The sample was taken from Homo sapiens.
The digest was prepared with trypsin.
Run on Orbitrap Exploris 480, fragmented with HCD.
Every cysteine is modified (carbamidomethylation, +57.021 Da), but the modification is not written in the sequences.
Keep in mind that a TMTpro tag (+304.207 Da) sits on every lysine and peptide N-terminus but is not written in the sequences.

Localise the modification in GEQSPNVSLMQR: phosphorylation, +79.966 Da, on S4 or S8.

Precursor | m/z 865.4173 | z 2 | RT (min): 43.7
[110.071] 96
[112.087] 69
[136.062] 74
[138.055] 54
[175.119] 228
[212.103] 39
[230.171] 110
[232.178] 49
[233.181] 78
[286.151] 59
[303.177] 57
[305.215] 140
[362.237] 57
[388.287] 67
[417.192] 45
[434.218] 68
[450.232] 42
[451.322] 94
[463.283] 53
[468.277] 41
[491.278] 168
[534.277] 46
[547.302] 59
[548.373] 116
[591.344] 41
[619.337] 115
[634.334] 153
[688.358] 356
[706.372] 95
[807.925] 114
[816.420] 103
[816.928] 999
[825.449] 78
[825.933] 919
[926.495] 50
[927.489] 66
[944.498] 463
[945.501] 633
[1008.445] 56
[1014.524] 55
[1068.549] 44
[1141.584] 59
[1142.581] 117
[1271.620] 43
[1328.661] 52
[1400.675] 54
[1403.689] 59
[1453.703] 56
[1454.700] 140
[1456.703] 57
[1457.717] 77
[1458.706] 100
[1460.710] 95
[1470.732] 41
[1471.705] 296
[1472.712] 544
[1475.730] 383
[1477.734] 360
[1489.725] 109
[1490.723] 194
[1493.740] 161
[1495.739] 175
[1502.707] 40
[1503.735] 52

The position is S4, as in GEQS(ph)PNVSLMQR. Judged by y5 at 634.334 and y8 at 944.498, the fit is to S4 and not to S8.

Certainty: firm
Explained peaks: imm R-NH3 = 112.087; y1 = 175.119; y2-NH3 = 286.151; y2 = 303.177; intact tag = 305.215; b1 = 362.237; y3-NH3 = 417.192; y3 = 434.218; a2 = 463.283; b2 = 491.278; y4 = 547.302; a3 = 591.344; b3 = 619.337; y5 = 634.334; b4-H3PO4 = 688.358; y8-H2O = 926.495; y8 = 944.498; y10-H3PO4 = 1141.584